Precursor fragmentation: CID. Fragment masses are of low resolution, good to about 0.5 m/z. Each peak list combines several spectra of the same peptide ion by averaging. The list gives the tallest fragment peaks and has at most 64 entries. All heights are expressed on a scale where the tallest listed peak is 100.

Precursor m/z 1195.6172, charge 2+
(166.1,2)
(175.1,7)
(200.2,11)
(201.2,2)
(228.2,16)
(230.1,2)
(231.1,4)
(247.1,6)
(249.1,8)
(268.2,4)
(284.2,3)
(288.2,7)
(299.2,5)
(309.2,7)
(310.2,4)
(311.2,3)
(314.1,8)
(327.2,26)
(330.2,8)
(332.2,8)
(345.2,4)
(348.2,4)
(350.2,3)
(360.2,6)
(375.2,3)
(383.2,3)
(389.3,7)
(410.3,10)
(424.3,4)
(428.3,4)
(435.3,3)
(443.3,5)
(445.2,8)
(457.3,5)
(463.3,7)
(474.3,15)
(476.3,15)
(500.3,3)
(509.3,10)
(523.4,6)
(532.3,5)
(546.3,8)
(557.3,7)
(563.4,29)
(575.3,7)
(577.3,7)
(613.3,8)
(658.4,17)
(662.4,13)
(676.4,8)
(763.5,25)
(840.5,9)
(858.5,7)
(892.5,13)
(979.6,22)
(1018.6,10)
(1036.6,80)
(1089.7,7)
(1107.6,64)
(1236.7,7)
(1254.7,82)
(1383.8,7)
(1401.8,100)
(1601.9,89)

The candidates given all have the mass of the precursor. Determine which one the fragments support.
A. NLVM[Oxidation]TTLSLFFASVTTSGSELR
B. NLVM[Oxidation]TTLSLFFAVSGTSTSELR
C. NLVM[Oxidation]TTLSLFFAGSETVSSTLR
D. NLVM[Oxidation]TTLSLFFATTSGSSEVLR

NLVM[Oxidation]TTLSLFFAGSETVSSTLR, listed as C.

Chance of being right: 99%
Marked peaks: 175.1 (y1), 288.2 (y2), 389.3 (y3), 476.3 (y4), 563.4 (y5), 662.4 (y6), 763.5 (y7), 892.5 (y8), 979.6 (y9), 1036.6 (y10), 1107.6 (y11), 1254.7 (y12), 1401.8 (y13), 1601.9 (y15), 228.2 (b2), 327.2 (b3), 474.3 (b4), 575.3 (b5), 676.4 (b6), 546.3 (y5-NH3), 1018.6 (y10-H2O), 1089.7 (y11-H2O), 1236.7 (y12-H2O), 309.2 (b3-H2O), 457.3 (b4-NH3), 557.3 (b5-H2O), 658.4 (b6-H2O), 858.5 (b8-H2O), 200.2 (a2), 299.2 (a3)